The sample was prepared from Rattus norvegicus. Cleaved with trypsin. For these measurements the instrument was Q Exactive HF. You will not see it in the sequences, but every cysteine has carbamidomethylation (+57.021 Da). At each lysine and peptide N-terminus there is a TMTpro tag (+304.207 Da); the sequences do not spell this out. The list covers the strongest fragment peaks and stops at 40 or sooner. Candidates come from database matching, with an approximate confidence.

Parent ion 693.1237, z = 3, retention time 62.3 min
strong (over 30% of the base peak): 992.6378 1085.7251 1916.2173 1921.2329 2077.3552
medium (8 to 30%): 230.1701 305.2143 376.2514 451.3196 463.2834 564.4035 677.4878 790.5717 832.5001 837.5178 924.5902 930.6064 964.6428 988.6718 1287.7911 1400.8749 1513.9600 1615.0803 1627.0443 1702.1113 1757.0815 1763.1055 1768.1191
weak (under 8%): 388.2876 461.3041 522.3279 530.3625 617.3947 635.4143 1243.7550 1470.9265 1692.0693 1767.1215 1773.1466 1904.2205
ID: ASPKPPTLIIK, probability 99%
Modifications: only the fixed ones
Molecular formula: C79[13C]21H172N16[15N]6O23
Theoretical neutral mass: 2076.3492 Da
Mass error: +0.0 ppm
Explained intensity: 61%
Backbone bonds with an ion: 8 of 10
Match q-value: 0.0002
Protein's organism: Rattus norvegicus
Labelled peaks:
* 1085.7251 = y7
* 2077.3552 = parent
* 992.6378 = b4
* 451.3196 = y1
* 564.4035 = y2
* 1513.9600 = b9
* 1400.8749 = b8
* 463.2834 = b2
* 1287.7911 = b7
* 376.2514 = b1
* 677.4878 = y3
* 964.6428 = a4
* 1615.0803 = y9
* 988.6718 = y6
* 305.2143 = cleaved tag
* 790.5717 = y4
* 1627.0443 = b10
* 1702.1113 = y10
* 522.3279 = int(PPTLI)
* 530.3625 = int(PK)
* 617.3947 = int(SPK)
* 635.4143 = int(PPTLII)